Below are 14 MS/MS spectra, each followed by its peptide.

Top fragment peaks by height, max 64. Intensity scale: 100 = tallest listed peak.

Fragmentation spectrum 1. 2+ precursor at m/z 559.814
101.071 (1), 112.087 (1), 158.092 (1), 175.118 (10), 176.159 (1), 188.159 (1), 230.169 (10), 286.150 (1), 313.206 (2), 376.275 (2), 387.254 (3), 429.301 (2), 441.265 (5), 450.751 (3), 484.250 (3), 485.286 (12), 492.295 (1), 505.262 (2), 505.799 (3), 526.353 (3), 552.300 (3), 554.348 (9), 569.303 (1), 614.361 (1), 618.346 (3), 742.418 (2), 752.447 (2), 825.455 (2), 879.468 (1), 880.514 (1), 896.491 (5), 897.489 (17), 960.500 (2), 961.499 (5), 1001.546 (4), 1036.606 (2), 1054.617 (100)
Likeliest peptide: [+229.1629]-M[+15.9949]QIPTQR
Confidence in the match: 0.90
Mods: a TMT 6/10/11-plex tag on the N-terminus and oxidation on M1
Explained intensity: 23%
Fragment matches: immonium Q = 101.071, immonium R-NH3 = 112.087, y1-NH3 = 158.092, y1 = 175.118, whole tag = 230.169, y2-NH3 = 286.150, b2-CH4SO = 441.265, y4-NH3 = 484.250, b2 = 505.262, b3-CH4SO = 554.348, y5 = 614.361, b3 = 618.346, y6 = 742.418, b5-CH4SO = 752.447

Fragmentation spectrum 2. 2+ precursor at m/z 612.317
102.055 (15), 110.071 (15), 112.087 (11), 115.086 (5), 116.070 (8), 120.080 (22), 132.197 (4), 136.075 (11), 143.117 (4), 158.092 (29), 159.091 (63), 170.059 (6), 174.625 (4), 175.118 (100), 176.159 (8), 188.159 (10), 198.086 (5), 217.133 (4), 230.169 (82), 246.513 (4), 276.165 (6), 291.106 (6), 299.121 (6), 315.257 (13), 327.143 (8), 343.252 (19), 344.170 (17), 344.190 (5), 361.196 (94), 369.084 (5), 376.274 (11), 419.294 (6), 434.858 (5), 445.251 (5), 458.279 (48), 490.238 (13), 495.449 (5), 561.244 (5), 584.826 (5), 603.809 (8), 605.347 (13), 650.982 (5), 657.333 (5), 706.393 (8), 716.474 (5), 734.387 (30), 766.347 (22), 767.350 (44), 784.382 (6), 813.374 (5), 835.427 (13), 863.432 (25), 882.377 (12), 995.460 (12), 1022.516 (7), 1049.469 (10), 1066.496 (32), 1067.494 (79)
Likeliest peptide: [+229.1629]-LDFEEWR
Confidence in the match: 0.98
Mods: a TMT 6/10/11-plex tag on the N-terminus
Explained intensity: 60%
Fragment matches: immonium E = 102.055, immonium R-NH3 = 112.087, immonium F = 120.080, y1-NH3 = 158.092, immonium W = 159.091, y1 = 175.118, whole tag = 230.169, a1 = 315.257, b1 = 343.252, y2-NH3 = 344.170, y2 = 361.196, b2 = 458.279, y3 = 490.238, b3 = 605.347, a4 = 706.393, b4 = 734.387, y5 = 766.347, b5 = 863.432

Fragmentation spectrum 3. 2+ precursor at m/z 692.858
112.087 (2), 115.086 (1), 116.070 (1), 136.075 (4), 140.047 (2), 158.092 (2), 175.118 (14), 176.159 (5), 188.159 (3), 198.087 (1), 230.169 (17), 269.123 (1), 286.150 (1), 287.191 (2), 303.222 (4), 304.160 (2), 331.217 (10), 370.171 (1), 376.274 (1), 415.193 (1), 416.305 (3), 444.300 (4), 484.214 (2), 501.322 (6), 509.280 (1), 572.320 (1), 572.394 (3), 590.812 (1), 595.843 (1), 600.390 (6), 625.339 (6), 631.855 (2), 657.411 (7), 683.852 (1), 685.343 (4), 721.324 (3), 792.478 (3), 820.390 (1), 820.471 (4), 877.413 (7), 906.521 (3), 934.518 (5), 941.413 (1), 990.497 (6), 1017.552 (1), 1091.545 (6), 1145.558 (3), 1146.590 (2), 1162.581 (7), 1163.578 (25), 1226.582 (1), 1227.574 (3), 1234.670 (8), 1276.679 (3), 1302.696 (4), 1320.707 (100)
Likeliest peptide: [+229.1629]-TIGVGYNM[+15.9949]ER
Confidence in the match: 0.99
Mods: a TMT 6/10/11-plex tag on the N-terminus and oxidation on M8
Explained intensity: 39%
Fragment matches: immonium R-NH3 = 112.087, immonium Y = 136.075, y1-NH3 = 158.092, y1 = 175.118, whole tag = 230.169, y2-H2O = 286.150, a1 = 303.222, y2 = 304.160, b1 = 331.217, a2 = 416.305, b2 = 444.300, b3 = 501.322, a4 = 572.394, b4 = 600.390, b5 = 657.411, p-H2O++ = 683.852, y6-CH4SO = 721.324, a6 = 792.478, y7-CH4SO = 820.390, b6 = 820.471, y8-CH4SO = 877.413, a7 = 906.521, b7 = 934.518, y8 = 941.413, y9-CH4SO = 990.497, b8-CH4SO = 1017.552, b9-CH4SO = 1146.590

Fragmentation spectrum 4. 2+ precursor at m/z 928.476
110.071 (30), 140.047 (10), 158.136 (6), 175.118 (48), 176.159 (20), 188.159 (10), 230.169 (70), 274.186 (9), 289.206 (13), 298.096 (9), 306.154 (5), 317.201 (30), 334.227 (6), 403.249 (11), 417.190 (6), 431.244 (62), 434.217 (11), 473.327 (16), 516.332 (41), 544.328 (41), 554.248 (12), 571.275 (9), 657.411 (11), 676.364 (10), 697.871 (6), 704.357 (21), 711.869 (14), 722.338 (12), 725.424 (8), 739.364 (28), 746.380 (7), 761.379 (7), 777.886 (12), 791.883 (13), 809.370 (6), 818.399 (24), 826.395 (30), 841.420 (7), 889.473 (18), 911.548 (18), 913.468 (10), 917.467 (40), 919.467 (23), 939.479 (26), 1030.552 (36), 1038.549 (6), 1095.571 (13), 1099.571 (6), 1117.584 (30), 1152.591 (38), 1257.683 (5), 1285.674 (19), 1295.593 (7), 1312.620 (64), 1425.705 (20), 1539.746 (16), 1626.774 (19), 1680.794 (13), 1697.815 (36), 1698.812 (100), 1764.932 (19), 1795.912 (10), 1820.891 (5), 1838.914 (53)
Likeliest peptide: [+229.1629]-SNIC[+57.0215]GGVISPAHC[+57.0215]VR
Confidence in the match: 0.99
Mods: a TMT 6/10/11-plex tag on the N-terminus, carbamidomethylation on C4 and carbamidomethylation on C13
Explained intensity: 71%
Fragment matches: immonium H = 110.071, y1 = 175.118, whole tag = 230.169, y2 = 274.186, a1 = 289.206, HC[+57.0215] internal = 298.096, PAH internal = 306.154, b1 = 317.201, a2 = 403.249, y3-NH3 = 417.190, b2 = 431.244, y3 = 434.217, a3 = 516.332, b3 = 544.328, y4-NH3 = 554.248, y4 = 571.275, a4 = 676.364, b4 = 704.357, b12++ = 711.869, y6-NH3 = 722.338, y6 = 739.364, b5 = 761.379, b13++ = 791.883, y7-NH3 = 809.370, b6 = 818.399, y7 = 826.395, b14++ = 841.420, a7 = 889.473, b7 = 917.467, p-H2O++ = 919.467, y8 = 939.479, b8 = 1030.552, y9 = 1038.549, y10 = 1095.571, b9-H2O = 1099.571, b9 = 1117.584, y11 = 1152.591, a11 = 1257.683, b11 = 1285.674, y12-NH3 = 1295.593, y12 = 1312.620, y13 = 1425.705, y14 = 1539.746

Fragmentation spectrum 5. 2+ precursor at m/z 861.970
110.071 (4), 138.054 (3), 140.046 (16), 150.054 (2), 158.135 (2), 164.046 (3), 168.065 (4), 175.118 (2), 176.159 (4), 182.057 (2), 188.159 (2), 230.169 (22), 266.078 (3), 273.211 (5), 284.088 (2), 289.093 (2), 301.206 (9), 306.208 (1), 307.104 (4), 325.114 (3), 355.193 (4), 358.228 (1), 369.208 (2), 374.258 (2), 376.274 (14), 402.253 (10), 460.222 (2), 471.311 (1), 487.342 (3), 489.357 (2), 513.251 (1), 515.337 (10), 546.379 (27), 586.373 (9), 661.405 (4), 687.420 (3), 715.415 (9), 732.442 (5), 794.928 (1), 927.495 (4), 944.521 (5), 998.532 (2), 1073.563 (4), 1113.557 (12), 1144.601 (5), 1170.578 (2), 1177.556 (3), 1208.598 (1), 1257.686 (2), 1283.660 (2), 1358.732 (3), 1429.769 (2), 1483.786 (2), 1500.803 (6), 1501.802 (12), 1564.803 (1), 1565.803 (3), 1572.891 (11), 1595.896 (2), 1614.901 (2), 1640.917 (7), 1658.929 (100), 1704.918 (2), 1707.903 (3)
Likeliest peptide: [+229.1629]-ATLAEM[+15.9949]EADGLK[+229.1629]
Confidence in the match: 0.99
Mods: a TMT 6/10/11-plex tag on the N-terminus, oxidation on M6 and a TMT 6/10/11-plex tag on K12
Explained intensity: 44%
Fragment matches: whole tag = 230.169, a1 = 273.211, b1 = 301.206, a2 = 374.258, y1 = 376.274, b2 = 402.253, a3 = 487.342, y2 = 489.357, b3 = 515.337, y3 = 546.379, b4 = 586.373, y4 = 661.405, a5 = 687.420, b5 = 715.415, y5 = 732.442, b7-CH4SO = 927.495, y7-CH4SO = 944.521, b8-CH4SO = 998.532, y8-CH4SO = 1073.563, b9-CH4SO = 1113.557, y9-CH4SO = 1144.601, b10-CH4SO = 1170.578, b9 = 1177.556, y9 = 1208.598, y10-CH4SO = 1257.686, b11-CH4SO = 1283.660, y11-CH4SO = 1358.732

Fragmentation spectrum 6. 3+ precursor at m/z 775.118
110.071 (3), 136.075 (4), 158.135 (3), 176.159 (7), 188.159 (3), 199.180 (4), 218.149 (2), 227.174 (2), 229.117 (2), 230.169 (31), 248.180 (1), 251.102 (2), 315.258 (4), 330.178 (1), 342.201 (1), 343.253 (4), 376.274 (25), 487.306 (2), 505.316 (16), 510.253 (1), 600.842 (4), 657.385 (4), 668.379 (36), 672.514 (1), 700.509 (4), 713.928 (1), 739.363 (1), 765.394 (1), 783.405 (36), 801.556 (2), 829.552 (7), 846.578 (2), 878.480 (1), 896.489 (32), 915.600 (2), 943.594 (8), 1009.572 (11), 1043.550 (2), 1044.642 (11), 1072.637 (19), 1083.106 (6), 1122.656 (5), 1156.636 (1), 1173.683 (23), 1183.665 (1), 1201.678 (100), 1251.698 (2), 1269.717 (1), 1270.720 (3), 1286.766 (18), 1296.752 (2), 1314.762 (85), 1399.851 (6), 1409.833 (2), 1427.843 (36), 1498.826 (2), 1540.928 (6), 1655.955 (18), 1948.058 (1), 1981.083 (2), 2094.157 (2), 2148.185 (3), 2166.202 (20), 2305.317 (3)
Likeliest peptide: [+229.1629]-IK[+229.1629]ENEELIIDYEK[+229.1629]
Confidence in the match: 0.99
Mods: a TMT 6/10/11-plex tag on the N-terminus, a TMT 6/10/11-plex tag on K2 and a TMT 6/10/11-plex tag on K13
Explained intensity: 88%
Fragment matches: immonium Y = 136.075, LI-CO internal = 199.180, LI internal = 227.174, ID internal = 229.117, whole tag = 230.169, a1 = 315.258, IID internal = 342.201, b1 = 343.253, y1 = 376.274, y2-H2O = 487.306, y2 = 505.316, y3 = 668.379, a2 = 672.514, b2 = 700.509, y4-H2O = 765.394, y4 = 783.405, a3 = 801.556, b3 = 829.552, y5-H2O = 878.480, y5 = 896.489, a4 = 915.600, b4 = 943.594, y6 = 1009.572, a5 = 1044.642, b5 = 1072.637, y7 = 1122.656, a6 = 1173.683, b6-H2O = 1183.665, b6 = 1201.678, y8 = 1251.698, a7 = 1286.766, b7-H2O = 1296.752, b7 = 1314.762, a8 = 1399.851, b8-H2O = 1409.833, b8 = 1427.843, b9 = 1540.928, b10 = 1655.955, b12 = 1948.058, y12 = 1981.083

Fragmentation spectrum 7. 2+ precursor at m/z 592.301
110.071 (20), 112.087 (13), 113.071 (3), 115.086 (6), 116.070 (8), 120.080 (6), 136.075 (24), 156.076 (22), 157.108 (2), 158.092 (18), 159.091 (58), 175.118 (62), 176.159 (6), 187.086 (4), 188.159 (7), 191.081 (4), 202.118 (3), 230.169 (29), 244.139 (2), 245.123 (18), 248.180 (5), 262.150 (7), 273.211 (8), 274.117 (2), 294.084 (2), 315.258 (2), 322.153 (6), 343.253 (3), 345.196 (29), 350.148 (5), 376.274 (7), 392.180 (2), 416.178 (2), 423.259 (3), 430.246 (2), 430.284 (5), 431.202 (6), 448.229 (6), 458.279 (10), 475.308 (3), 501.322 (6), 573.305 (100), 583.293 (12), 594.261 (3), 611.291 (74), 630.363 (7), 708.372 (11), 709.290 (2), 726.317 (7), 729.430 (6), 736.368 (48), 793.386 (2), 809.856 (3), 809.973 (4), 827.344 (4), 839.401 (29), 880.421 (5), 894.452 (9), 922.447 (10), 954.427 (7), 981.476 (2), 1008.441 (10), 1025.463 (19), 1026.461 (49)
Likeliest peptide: [+229.1629]-DLDYWSR
Confidence in the match: 0.99
Mods: a TMT 6/10/11-plex tag on the N-terminus
Explained intensity: 71%
Fragment matches: immonium R-NH3 = 112.087, immonium Y = 136.075, y1-H2O = 157.108, y1-NH3 = 158.092, immonium W = 159.091, y1 = 175.118, whole tag = 230.169, y2-H2O = 244.139, y2-NH3 = 245.123, y2 = 262.150, WS internal = 274.117, YW-CO internal = 322.153, b1 = 345.196, YW internal = 350.148, LDY internal = 392.180, a2 = 430.284, y3-NH3 = 431.202, y3 = 448.229, b2 = 458.279, b3 = 573.305, p-H2O++ = 583.293, y4-NH3 = 594.261, y4 = 611.291, a4 = 708.372, y5-NH3 = 709.290, y5 = 726.317, b4 = 736.368, y6 = 839.401, a5 = 894.452, b5 = 922.447

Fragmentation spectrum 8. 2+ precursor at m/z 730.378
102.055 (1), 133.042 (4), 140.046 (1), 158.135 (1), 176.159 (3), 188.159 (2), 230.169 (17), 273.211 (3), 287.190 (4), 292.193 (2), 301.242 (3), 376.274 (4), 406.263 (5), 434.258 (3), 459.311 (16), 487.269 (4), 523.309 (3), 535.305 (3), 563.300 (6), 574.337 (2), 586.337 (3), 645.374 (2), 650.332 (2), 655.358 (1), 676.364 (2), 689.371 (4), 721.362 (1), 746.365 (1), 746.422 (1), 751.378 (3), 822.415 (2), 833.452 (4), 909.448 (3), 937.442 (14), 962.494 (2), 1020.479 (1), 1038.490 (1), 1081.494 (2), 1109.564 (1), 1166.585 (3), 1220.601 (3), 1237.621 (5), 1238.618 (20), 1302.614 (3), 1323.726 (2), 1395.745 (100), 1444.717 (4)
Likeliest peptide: [+229.1629]-GFESTADM[+15.9949]K[+229.1629]
Confidence in the match: 0.99
Mods: a TMT 6/10/11-plex tag on the N-terminus, oxidation on M8 and a TMT 6/10/11-plex tag on K9
Explained intensity: 36%
Fragment matches: immonium E = 102.055, whole tag = 230.169, b1 = 287.190, y1 = 376.274, a2 = 406.263, b2 = 434.258, y2-CH4SO = 459.311, y2 = 523.309, a3 = 535.305, b3 = 563.300, y3-CH4SO = 574.337, y4-CH4SO = 645.374, b4 = 650.332, y5-CH4SO = 746.422, b5 = 751.378, b6 = 822.415, y6-CH4SO = 833.452, a7 = 909.448, b7 = 937.442, y7-CH4SO = 962.494, b8-CH4SO = 1020.479, y8-CH4SO = 1109.564

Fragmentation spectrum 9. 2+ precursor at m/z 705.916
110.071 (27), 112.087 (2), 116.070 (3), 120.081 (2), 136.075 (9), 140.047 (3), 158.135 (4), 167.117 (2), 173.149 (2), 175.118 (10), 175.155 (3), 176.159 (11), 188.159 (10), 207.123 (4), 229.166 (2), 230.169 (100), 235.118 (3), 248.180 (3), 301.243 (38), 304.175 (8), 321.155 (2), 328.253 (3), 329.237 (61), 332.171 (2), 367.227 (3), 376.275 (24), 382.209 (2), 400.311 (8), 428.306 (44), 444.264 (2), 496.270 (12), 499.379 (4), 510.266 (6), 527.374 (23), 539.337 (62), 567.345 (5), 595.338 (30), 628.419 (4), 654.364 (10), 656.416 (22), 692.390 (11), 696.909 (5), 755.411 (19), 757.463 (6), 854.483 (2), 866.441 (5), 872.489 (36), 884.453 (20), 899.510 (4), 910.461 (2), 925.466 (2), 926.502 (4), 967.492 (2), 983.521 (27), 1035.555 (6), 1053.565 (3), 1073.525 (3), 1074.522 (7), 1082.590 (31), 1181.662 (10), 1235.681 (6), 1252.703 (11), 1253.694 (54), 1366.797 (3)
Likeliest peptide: [+229.1629]-VVVETDYK[+229.1629]
Confidence in the match: 0.99
Mods: a TMT 6/10/11-plex tag on the N-terminus and a TMT 6/10/11-plex tag on K8
Explained intensity: 66%
Fragment matches: immonium Y = 136.075, whole tag = 230.169, a1 = 301.243, b1 = 329.237, y1 = 376.275, a2 = 400.311, b2 = 428.306, a3 = 499.379, b3 = 527.374, y2 = 539.337, a4 = 628.419, y3 = 654.364, b4 = 656.416, p-H2O++ = 696.909, y4 = 755.411, b5 = 757.463, b6-H2O = 854.483, y5-H2O = 866.441, b6 = 872.489, y5 = 884.453, y6 = 983.521, b7 = 1035.555, y7 = 1082.590

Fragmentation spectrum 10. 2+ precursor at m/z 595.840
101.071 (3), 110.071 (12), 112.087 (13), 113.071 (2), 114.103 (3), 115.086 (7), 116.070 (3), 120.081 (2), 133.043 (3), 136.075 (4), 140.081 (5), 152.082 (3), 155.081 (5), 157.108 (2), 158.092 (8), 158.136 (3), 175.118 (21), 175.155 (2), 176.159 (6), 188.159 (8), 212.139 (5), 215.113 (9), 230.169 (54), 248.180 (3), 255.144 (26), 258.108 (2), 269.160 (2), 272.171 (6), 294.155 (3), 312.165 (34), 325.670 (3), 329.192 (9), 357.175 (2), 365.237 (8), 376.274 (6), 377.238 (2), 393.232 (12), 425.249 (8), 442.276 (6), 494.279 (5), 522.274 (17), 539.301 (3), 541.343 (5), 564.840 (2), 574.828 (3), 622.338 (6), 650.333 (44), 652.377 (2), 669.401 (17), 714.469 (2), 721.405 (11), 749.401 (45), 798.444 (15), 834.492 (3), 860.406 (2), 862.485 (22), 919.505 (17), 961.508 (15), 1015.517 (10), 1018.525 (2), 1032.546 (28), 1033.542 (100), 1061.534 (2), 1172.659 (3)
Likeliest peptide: [+229.1629]-YEQVLGPR
Confidence in the match: 0.99
Mods: a TMT 6/10/11-plex tag on the N-terminus
Explained intensity: 62%
Fragment matches: immonium Q = 101.071, immonium R-NH3 = 112.087, immonium Y = 136.075, GP internal = 155.081, y1-H2O = 157.108, y1-NH3 = 158.092, y1 = 175.118, whole tag = 230.169, y2-NH3 = 255.144, EQ internal = 258.108, y2 = 272.171, y3-NH3 = 312.165, y3 = 329.192, EQV internal = 357.175, a1 = 365.237, b1 = 393.232, y4-NH3 = 425.249, y4 = 442.276, a2 = 494.279, b2 = 522.274, y5 = 541.343, a3 = 622.338, b3 = 650.333, y6-NH3 = 652.377, y6 = 669.401, a4 = 721.405, b4 = 749.401, y7 = 798.444, a5 = 834.492, b5 = 862.485, b6 = 919.505

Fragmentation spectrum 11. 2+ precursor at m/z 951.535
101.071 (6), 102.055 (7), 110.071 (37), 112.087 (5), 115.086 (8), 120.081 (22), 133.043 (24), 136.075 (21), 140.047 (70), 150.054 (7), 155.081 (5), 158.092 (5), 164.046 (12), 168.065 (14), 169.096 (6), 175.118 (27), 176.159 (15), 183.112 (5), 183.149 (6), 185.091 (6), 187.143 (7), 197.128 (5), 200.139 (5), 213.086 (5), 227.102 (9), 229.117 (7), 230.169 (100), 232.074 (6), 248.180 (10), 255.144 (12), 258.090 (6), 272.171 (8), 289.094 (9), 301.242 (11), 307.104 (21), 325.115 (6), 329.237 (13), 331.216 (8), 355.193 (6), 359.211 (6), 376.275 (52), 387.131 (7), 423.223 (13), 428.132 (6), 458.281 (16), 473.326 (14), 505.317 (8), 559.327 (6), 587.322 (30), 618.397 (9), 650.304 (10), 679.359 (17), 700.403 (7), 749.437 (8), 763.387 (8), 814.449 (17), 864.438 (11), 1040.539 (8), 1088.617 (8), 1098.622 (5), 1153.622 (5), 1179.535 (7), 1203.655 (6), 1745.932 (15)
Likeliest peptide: [+229.1629]-VEEINPEIMLEK[+229.1629]
Confidence in the match: 0.99
Mods: a TMT 6/10/11-plex tag on the N-terminus and a TMT 6/10/11-plex tag on K12
Explained intensity: 36%
Fragment matches: immonium E = 102.055, whole tag = 230.169, a1 = 301.242, b1 = 329.237, y1 = 376.275, b2 = 458.281, y2 = 505.317, a3 = 559.327, b3 = 587.322, y3 = 618.397, b4 = 700.403, y4 = 749.437, b5 = 814.449, b7 = 1040.539, y7 = 1088.617, b8 = 1153.622

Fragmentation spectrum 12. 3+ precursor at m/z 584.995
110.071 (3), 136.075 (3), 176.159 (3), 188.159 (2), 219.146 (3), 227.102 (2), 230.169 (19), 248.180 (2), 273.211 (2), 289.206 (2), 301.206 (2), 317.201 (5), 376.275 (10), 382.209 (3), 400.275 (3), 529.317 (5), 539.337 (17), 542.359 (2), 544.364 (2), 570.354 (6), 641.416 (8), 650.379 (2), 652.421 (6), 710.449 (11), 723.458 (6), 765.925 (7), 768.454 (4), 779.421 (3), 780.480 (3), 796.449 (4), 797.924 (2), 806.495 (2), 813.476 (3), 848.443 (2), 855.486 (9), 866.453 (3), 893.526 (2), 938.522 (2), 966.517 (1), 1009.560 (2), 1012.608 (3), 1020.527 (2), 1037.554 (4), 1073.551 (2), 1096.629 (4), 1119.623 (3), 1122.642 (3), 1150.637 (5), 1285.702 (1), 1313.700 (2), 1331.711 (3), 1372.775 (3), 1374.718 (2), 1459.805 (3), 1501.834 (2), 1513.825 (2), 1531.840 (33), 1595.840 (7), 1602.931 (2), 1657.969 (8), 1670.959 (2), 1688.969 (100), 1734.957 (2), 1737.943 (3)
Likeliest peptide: [+229.1629]-SPRPESM[+15.9949]AIYK[+229.1629]
Confidence in the match: 0.99
Mods: a TMT 6/10/11-plex tag on the N-terminus, oxidation on M7 and a TMT 6/10/11-plex tag on K11
Explained intensity: 30%
Fragment matches: immonium Y = 136.075, whole tag = 230.169, a1 = 289.206, b1 = 317.201, y1 = 376.275, y2 = 539.337, a3 = 542.359, b3 = 570.354, b4-NH3 = 650.379, y3 = 652.421, y4 = 723.458, a5 = 768.454, b5-NH3 = 779.421, b5 = 796.449, y5-CH4SO = 806.495, b6-NH3 = 866.453, y6-CH4SO = 893.526, b7-CH4SO = 966.517, b8-CH4SO = 1037.554, y8-CH4SO = 1119.623, b9-CH4SO = 1150.637, b10-CH4SO = 1313.700, y10-CH4SO = 1372.775

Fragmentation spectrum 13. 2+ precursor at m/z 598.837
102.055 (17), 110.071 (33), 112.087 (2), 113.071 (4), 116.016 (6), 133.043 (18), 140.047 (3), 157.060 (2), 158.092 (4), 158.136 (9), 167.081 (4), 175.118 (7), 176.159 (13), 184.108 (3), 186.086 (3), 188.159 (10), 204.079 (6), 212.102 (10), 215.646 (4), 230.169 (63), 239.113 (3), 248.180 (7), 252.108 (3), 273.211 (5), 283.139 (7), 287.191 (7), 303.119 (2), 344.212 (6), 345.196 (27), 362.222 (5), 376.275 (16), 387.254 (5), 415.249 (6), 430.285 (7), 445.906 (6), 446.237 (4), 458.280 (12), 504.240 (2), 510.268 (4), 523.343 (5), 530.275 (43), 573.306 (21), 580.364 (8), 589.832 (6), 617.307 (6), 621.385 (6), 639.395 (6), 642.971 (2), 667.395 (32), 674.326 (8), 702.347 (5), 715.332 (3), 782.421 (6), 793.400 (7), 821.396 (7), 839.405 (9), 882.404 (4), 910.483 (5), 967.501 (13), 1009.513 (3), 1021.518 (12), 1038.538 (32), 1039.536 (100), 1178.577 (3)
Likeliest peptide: [+229.1629]-GGADSGFK[+229.1629]
Confidence in the match: 0.99
Mods: a TMT 6/10/11-plex tag on the N-terminus and a TMT 6/10/11-plex tag on K8
Explained intensity: 33%
Fragment matches: whole tag = 230.169, b1 = 287.191, b2 = 344.212, y1 = 376.275, a3 = 387.254, b3 = 415.249, y2 = 523.343, b4 = 530.275, y3 = 580.364, p-H2O++ = 589.832, b5 = 617.307, y4 = 667.395, b6 = 674.326, y5 = 782.421, a7 = 793.400, b7 = 821.396, y7 = 910.483

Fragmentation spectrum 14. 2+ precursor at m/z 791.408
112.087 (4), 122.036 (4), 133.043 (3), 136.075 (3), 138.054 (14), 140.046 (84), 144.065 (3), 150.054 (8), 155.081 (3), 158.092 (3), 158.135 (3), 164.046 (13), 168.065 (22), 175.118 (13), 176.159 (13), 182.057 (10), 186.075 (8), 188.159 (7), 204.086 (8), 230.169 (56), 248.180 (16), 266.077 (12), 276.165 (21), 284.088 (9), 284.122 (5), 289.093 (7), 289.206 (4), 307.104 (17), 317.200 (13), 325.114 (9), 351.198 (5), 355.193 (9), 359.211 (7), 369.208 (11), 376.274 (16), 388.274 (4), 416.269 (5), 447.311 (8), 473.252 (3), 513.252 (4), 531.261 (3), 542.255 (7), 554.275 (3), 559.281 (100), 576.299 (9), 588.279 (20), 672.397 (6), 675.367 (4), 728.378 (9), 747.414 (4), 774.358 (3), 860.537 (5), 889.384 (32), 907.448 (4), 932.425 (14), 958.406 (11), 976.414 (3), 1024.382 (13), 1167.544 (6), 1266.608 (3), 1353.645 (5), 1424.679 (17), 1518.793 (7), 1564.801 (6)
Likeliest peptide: [+229.1629]-SVC[+57.0215]VC[+57.0215]GNEAK[+229.1629]
Confidence in the match: 0.90
Mods: a TMT 6/10/11-plex tag on the N-terminus, carbamidomethylation on C3, carbamidomethylation on C5 and a TMT 6/10/11-plex tag on K10
Explained intensity: 17%
Fragment matches: immonium C(cam) = 133.043, whole tag = 230.169, a1 = 289.206, b1 = 317.200, y1 = 376.274, a2 = 388.274, b2 = 416.269, y2 = 447.311, b3 = 576.299, b4 = 675.367, y5 = 747.414, y6 = 907.448

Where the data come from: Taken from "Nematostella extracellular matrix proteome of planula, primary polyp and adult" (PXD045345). Derived from Nematostella vectensis. Protein cleavage by trypsin. Instrument for these spectra: Q Exactive.